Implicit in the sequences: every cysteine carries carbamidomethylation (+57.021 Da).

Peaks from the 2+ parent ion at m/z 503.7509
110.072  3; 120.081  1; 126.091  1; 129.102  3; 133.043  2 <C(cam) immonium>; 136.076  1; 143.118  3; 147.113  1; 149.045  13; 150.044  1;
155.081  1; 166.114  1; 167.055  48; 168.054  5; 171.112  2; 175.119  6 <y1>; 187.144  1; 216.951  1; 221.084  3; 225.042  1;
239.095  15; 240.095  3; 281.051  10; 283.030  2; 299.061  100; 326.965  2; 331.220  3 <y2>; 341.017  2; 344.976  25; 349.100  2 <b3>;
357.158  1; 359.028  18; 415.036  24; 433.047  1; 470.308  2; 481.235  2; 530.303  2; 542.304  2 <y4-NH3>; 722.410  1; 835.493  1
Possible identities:
1) GMCVIDRR: high
PTMs: only the fixed ones; Elemental formula: C39H71N15O12S2; Intensity explained: 4%; Bonds covered: 3 of 7; From protein: Predicted inosine-uridine preferring nucleoside hydrolase (A0A0F7SRL5); Position in protein: 317-324; Organism: Phaffia rhodozyma; Precursor neutral mass: 1005.487 Da

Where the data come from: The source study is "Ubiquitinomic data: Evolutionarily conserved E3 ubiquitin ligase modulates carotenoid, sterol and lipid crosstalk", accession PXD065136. Species sampled: Phaffia rhodozyma. Digestion of the proteins employed trypsin. Fragmentation by HCD; spectra measured on Q Exactive HF-X.